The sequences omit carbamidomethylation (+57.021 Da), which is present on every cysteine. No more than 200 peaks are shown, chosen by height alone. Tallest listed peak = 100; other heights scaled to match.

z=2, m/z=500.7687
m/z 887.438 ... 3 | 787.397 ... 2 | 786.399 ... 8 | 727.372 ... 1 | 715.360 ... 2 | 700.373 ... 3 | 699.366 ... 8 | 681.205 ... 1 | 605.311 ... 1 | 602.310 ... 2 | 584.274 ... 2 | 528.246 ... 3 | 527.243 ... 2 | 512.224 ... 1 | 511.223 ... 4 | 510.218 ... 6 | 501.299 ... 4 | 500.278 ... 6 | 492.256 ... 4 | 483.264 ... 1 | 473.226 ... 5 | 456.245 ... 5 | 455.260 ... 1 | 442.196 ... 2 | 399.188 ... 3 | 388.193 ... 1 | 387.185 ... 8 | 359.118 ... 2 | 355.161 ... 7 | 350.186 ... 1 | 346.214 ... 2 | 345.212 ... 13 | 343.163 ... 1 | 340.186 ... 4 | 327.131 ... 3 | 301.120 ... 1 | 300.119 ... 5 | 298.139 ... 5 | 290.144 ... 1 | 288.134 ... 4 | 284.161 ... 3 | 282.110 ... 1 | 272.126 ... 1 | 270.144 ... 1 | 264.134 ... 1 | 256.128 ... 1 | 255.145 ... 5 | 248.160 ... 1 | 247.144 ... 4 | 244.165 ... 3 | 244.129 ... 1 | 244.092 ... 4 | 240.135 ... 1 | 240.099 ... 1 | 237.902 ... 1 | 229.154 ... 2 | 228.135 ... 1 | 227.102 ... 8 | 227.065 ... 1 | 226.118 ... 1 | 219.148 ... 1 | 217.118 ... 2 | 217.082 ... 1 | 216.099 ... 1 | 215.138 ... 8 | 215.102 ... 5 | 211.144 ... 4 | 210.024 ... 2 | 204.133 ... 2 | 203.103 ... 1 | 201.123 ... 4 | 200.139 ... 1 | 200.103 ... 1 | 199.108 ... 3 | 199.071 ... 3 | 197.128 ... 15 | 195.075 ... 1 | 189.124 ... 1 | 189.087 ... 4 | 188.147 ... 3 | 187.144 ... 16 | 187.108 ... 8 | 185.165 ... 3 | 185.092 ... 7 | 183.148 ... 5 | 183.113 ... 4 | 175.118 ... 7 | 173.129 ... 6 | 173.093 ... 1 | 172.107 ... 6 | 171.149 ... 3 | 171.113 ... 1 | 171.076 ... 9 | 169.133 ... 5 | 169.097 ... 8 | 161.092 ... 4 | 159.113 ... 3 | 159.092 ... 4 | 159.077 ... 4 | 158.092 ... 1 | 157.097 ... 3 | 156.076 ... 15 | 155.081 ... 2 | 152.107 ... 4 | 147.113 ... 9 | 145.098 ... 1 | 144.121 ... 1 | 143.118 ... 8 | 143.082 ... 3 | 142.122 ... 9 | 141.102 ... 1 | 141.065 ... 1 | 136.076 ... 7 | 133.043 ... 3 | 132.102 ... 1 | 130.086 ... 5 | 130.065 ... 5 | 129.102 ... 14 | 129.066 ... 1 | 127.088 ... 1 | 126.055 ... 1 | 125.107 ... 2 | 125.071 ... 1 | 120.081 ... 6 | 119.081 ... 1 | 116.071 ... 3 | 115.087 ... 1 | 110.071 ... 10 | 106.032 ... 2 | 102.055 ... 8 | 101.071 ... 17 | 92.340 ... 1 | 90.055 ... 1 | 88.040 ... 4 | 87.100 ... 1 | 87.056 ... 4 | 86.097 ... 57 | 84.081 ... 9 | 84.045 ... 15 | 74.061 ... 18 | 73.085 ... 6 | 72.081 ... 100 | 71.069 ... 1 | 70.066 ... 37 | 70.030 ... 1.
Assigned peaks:
70.07 imm. P
71.07 imm. P iso1
74.06 imm. T
84.05 imm. E-H2O
84.08 imm. K-NH3
86.10 imm. L/I
87.10 imm. L/I iso1
101.07 imm. Q
102.06 imm. E
129.10 y1-H2O
130.09 y1-NH3
147.11 y1
187.14 a2
188.15 a2 iso1
197.13 b2-H2O
215.14 b2
228.14 y4-H2O++
248.16 y2
284.16 b3-H2O
345.21 y3
346.21 y3 iso1
350.19 y6++
355.16 int PEQ
455.26 y4-H2O
456.25 y4-NH3
492.26 p-NH3++
602.31 y5
699.37 y6
700.37 y6 iso1
786.40 y7
787.40 y7 iso1
887.44 y8
Candidate peptides:
1. LTSPEQPTK [firm]
PTMs: none
Calculated mass: 999.5237 Da
Share of listed intensity explained: 40%
Cleavages seen: 7 of 8
Organism: Danio rerio
Order not fixed by the main ion series: E5-Q6

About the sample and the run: The sample is from Danio rerio. Proteomics of 6 day old zebrafish larvae comparing a stable C9orf72 knockdown line (C9-miR, synthetic miRNA) with wild-type siblings. The study asks how reduced C9orf72 function alters the larval proteome in an ALS/FTD model. Conditions of this sample: material: whole larvae; time: 6 days post fertilization. Proteolysis was carried out with trypsin. The instrument used was Q Exactive.